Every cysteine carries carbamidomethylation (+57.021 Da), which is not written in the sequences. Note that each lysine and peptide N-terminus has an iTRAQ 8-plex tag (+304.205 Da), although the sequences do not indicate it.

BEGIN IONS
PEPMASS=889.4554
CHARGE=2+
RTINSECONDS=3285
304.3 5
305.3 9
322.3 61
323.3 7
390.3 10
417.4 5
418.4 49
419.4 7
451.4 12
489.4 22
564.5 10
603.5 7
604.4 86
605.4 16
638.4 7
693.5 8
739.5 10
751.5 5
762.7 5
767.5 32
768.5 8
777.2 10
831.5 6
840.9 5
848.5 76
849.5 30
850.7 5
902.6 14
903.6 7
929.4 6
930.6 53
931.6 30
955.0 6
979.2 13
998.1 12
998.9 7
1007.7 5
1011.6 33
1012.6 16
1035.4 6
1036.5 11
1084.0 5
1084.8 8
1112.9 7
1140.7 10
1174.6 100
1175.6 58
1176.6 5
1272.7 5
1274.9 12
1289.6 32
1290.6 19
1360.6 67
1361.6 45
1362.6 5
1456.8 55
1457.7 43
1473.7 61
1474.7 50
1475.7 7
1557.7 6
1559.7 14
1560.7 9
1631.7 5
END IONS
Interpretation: LADYYPINSDFR 99%
Modifications: only the fixed ones
Chemical formula: C75[13C]7H120N19[15N]O24
Calculated monoisotopic mass: 1776.8990 Da
Explained intensity: 74%
Bond coverage: 8 of 11
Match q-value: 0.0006
From protein: Electrogenic sodium bicarbonate cotransporter 1 (Slc4a4, Q9JI66)
Precursor neutral mass: 1776.896 Da
Residues the ladder does not order: N8-D10, F11-R12
Explained peaks:
y9	1174.6
b3	604.4
y7	848.5
y11	1360.6
y2	322.3
y9 iso1	1175.6
b10	1456.8
b5	930.6
b1	418.4
y11 iso1	1361.6
b10 iso1	1457.7
y8	1011.6
y10	1289.6
b4	767.5
y7 iso1	849.5
b5 iso1	931.6
b2	489.4
y10 iso1	1290.6
b3 iso1	605.4
y8 iso1	1012.6
a5	902.6
a1	390.3
b7	1140.7
a4	739.5
y2-NH3	305.3
b4 iso1	768.5
y5	638.4
y7-NH3	831.5
y10-NH3	1272.7
y2-H2O	304.3
y6	751.5

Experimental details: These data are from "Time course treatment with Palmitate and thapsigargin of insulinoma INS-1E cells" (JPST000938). The biological material was derived from Rattus rattus. Conditions of this sample: material: INS-1E insulinoma cells; strain: INS-1E. The proteins underwent trypsin digestion. Acquisition: CID on LTQ Orbitrap Velos. MS2 resolution: low (0.5 m/z tolerance).